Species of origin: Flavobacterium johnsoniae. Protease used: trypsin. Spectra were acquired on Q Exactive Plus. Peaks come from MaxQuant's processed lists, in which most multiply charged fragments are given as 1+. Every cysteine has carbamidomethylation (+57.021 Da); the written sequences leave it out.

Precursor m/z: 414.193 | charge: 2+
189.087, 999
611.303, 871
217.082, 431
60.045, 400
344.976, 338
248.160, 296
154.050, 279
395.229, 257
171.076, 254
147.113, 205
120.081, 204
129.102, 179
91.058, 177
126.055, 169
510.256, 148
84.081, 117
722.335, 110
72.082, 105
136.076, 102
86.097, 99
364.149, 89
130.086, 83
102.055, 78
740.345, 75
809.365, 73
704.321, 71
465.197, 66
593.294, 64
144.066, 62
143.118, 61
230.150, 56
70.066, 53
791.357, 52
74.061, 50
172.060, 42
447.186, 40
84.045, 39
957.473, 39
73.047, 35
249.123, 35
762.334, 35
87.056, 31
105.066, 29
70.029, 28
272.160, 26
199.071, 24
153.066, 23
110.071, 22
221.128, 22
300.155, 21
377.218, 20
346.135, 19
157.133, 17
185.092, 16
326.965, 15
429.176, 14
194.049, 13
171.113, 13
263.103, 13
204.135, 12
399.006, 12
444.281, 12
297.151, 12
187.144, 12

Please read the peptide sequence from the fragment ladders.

In neutral form, the 2+ precursor at m/z 414.193 has a mass of 826.371 Da.

y series, read from the C-terminus, starting from water plus a proton (19.018):
y1 147.113: +128.095 = K
y2 248.160: +101.047 = T
y3 395.229: +147.069 = F
y4 510.256: +115.027 = D
y5 611.303: +101.047 = T
y6 740.345: +129.042 = E
The whole peptide (MH+) lies 87.03 above the last y ion, matching S

The spectrum matches SETDFTK, whose calculated mass is 826.371 Da.

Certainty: confident
Matched peaks: 147.113 [y1], 248.160 [y2], 395.229 [y3], 510.256 [y4], 611.303 [y5], 740.345 [y6], 217.082 [b2], 129.102 [y1-18], 130.086 [y1-17], 230.150 [y2-18], 377.218 [y3-18], 593.294 [y5-18], 297.151 [y5-18^2], 722.335 [y6-18], 199.071 [b2-18], 60.045 [a1], 189.087 [a2], 221.128 [int FT-28], 249.123 [int FT], 263.103 [int DF], 364.149 [int TDF], 465.197 [int TDFT], 74.061 [imm. T], 84.045 [imm. E-18], 84.081 [imm. K-17], 102.055 [imm. E], 120.081 [imm. F]